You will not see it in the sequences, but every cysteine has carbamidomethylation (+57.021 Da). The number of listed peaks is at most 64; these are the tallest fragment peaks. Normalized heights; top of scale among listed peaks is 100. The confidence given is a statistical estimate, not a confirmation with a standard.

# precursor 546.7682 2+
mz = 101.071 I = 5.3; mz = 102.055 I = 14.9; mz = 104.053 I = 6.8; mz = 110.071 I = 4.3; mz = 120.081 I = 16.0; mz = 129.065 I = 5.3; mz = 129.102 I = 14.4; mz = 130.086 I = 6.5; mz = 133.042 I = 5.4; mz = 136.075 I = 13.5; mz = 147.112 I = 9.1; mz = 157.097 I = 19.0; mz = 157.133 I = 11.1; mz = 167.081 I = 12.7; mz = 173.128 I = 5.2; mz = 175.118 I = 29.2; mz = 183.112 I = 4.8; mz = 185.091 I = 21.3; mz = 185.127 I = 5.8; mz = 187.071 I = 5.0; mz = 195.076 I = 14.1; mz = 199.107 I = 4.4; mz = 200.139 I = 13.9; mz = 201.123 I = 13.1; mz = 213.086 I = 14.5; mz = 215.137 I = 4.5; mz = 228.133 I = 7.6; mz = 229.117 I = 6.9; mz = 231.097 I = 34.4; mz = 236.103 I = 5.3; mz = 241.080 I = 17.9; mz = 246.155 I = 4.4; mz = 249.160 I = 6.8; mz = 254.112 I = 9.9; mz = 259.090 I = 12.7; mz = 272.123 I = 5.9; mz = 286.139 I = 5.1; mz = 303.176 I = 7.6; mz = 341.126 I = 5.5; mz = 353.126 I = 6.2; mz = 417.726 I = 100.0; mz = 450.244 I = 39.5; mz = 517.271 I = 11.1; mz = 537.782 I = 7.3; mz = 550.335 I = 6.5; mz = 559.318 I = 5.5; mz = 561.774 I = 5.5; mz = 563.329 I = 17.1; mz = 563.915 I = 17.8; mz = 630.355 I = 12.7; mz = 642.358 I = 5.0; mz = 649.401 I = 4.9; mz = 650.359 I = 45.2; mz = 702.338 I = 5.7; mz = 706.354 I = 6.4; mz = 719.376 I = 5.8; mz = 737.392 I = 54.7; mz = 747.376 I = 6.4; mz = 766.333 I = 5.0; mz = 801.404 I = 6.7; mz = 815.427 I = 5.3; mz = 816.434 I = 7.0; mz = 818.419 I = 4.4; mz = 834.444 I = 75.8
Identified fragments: 175.118 (y1 +R), 303.176 (y2 +Q), 450.244 (y3 +F), 563.329 (y4 +I), 650.359 (y5 +S), 737.392 (y6 +S), 834.444 (y7 +P), 417.726 (y7²⁺), 259.090 (b2 +EE), 719.376 (y6-H2O), 816.434 (y7-H2O), 241.080 (b2-H2O), 102.055 (a1), 231.097 (a2), 157.097 (internal PS-CO), 167.081 (internal PS-H2O), 173.128 (internal SI-CO), 183.112 (internal SI-H2O), 185.091 (internal PS), 201.123 (internal SI), 254.112 (internal PSS-H2O), 272.123 (internal PSS), 101.071 (immonium Q), 120.081 (immonium F)
Best hit: EEPSSIFQR (99%)
Calculated monoisotopic mass: 1091.5247 Da
Explained intensity: 66%
From protein: Mediator of RNA polymerase II transcription subunit 6 (MED6, O75586)
Taxon: Homo sapiens
Order not fixed by the main ion series: none

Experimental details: Taxonomy: Homo sapiens. Recorded for this sample: material: colorectal tissue, microdissected cells (FFPE); clinical group: cancer. Enzyme used for proteolysis: trypsin. The fragments were produced by HCD.